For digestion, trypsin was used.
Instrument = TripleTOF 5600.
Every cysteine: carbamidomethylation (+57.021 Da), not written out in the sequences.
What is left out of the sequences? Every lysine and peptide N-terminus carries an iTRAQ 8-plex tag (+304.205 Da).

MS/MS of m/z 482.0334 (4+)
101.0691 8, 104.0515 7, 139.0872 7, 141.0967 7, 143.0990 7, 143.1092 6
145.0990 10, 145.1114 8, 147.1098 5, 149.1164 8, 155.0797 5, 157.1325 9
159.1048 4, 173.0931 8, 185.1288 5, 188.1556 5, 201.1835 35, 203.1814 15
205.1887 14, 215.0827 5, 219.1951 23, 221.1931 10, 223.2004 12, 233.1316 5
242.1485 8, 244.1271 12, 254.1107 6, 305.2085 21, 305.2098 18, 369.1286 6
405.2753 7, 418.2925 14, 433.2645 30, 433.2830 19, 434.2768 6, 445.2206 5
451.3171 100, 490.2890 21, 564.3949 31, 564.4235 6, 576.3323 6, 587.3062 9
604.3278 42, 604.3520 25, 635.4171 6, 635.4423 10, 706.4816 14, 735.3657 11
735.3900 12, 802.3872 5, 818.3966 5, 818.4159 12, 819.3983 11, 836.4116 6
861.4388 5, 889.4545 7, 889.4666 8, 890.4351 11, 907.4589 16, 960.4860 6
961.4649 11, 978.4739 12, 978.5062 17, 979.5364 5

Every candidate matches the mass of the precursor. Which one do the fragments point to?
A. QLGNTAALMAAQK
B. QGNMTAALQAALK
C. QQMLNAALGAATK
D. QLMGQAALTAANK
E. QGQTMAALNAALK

Candidate B. The b and y ions that match come to 2 for A, 11 for B, 2 for C, 2 for D and 6 for E.

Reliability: 99%
Fragment matches: 451.3171 [y1], 564.3949 [y2], 635.4423 [y3], 706.4816 [y4], 433.2645 [b1], 490.2890 [b2], 604.3278 [b3], 735.3657 [b4], 836.4116 [b5], 907.4589 [b6], 978.5062 [b7], 587.3062 [b3-NH3], 818.4159 [b5-H2O], 819.3983 [b5-NH3], 889.4545 [b6-H2O], 890.4351 [b6-NH3], 960.4860 [b7-H2O], 961.4649 [b7-NH3], 405.2753 [a1], 576.3323 [a3], 157.1325 [int AL-CO], 185.1288 [int AL], 242.1485 [int LQ], 244.1271 [int TAA], 101.0691 [imm(Q)], 104.0515 [imm(M)], 305.2098 [tag ion]